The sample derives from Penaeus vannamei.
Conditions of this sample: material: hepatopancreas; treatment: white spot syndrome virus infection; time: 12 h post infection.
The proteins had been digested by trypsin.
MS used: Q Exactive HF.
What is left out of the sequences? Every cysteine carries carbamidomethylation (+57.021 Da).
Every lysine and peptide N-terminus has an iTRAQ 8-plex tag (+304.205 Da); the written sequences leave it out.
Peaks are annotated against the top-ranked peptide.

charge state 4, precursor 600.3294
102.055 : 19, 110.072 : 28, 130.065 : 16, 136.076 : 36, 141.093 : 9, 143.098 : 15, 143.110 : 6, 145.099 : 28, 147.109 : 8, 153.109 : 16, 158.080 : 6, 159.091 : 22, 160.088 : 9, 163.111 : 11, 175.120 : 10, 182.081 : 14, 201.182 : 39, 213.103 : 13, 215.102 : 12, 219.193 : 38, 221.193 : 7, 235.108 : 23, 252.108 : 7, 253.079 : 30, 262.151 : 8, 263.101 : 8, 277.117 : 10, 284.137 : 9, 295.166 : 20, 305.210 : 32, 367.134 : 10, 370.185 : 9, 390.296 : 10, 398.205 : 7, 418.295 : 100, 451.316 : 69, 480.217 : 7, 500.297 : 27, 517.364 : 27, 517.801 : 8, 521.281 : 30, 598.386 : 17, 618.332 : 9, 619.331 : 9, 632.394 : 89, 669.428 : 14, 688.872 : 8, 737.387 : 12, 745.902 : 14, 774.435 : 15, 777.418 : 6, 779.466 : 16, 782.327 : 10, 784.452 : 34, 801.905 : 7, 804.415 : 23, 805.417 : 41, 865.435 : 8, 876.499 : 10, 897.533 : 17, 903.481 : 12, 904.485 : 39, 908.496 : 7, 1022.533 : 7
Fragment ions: 451.32 [y1 +K]; 598.39 [y2 +F]; 669.43 [y3 +A]; 784.45 [y4 +D]; 897.53 [y5 +I]; 517.80 [y6²⁺ +H]; 688.87 [y9²⁺ +LDN]; 745.90 [y10²⁺ +N]; 418.30 [b1 +L]; 517.36 [b2 +V]; 632.39 [b3 +D]; 779.47 [b4 +F]; 908.50 [b5 +E]; 1022.53 [b6 +N]; 865.44 [b12²⁺]; 737.39 [y10-NH3²⁺]; 801.91 [y11-NH3²⁺]; 390.30 [a1]; 367.13 [DNH internal]; 480.22 [LDNH internal]; 102.06 [E immonium]; 110.07 [H immonium]; 305.21 [intact tag]
Rank 1: LVDFENLDNHIDAFK
P(correct): 0.99
Mods: only the fixed ones
Calculated mass: 2397.2790 Da
Precursor mass error: +4.0 ppm
Share of listed intensity explained: 45%
Cleavages seen: 12 of 14
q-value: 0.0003
Protein match: Oxidoreductase HTATIP2 (C7M84_010291, A0A423T4U2)
Taxon: Penaeus vannamei
Residues the ladder does not order: L7-N9